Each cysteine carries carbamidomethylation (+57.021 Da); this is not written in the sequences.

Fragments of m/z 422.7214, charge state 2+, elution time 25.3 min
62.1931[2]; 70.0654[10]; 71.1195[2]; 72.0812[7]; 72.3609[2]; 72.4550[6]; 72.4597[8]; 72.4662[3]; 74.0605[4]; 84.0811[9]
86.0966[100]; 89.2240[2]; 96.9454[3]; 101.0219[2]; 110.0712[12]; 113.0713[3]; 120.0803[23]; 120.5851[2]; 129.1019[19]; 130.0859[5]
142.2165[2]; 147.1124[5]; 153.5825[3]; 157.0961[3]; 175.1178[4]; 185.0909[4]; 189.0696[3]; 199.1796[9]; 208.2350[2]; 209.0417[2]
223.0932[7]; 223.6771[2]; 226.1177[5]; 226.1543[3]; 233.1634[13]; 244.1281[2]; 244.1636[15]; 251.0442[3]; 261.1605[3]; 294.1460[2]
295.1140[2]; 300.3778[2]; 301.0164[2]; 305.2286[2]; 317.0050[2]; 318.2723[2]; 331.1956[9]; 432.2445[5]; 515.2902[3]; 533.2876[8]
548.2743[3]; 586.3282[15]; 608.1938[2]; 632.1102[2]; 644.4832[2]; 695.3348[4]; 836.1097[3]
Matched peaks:
147.1124: y1
244.1636: y2
331.1956: y3
432.2445: y4
533.2876: y5
129.1019: y1-H2O
130.0859: y1-NH3
226.1543: y2-H2O
294.1460: b3-H2O
157.0961: SP-CO internal
185.0909: SP internal
70.0654: immonium P
74.0605: immonium T
84.0811: immonium K-NH3
86.0966: immonium L/I
What it could be:
- [-17.0265]-QSLTTSPK (99%)
Share of listed intensity explained: 52% | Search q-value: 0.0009 | Organism: Nitrospira moscoviensis | Neutral mass: 843.428 Da | Residues whose order the peaks leave open: Q1-L3

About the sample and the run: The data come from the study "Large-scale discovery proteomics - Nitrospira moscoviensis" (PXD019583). organism=Nitrospira moscoviensis. Conditions of this sample: run type: fraction series; strain: M-1; genome: NZ_CP011801.1; material: cells; medium: NOB mineral salts medium with nitrite; setting: membrane bioreactor, steady state; extract: soluble protein fraction, high pH reversed-phase fractionated; fraction: high pH fraction 6. Digestion enzyme: trypsin. Source instrument: Q Exactive.